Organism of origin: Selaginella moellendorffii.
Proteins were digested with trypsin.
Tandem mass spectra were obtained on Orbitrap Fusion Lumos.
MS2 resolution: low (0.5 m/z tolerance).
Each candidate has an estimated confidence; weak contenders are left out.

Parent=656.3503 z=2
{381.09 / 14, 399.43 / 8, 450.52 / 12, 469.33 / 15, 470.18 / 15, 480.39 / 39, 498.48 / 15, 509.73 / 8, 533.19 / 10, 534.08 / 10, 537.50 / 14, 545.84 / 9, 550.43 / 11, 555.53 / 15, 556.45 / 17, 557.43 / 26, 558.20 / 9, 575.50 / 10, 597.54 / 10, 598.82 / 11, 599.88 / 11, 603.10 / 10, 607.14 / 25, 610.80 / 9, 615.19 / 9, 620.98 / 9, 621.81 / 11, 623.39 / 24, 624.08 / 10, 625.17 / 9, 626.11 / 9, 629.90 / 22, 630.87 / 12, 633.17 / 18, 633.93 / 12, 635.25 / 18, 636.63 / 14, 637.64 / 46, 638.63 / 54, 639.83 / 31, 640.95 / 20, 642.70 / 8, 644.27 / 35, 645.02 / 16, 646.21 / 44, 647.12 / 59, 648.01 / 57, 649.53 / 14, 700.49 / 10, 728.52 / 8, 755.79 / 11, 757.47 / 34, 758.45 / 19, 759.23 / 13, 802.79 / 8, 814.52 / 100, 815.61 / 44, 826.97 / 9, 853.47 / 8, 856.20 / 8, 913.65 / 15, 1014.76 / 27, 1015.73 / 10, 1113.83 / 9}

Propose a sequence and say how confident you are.
VVVTVGPSEDGPR
ID confidence: 0.99

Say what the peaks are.
y7	757.47
y8	814.52
y9	913.65
y10	1014.76
y11	1113.83
y11++	557.43
y12++	607.14
b4	399.43
b5	498.48
b6	555.53
b5-H2O	480.39
b6-H2O	537.50
parent-H2O++	647.12
y7 isotope	758.45
y8 isotope	815.61
y10 isotope	1015.73

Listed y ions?
y7, y8, y9, y10, y11 and y12.

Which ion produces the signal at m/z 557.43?
The identity of the m/z 557.43 peak is y11++: the last 11 residues (VTVGPSEDGPR), charge 2+.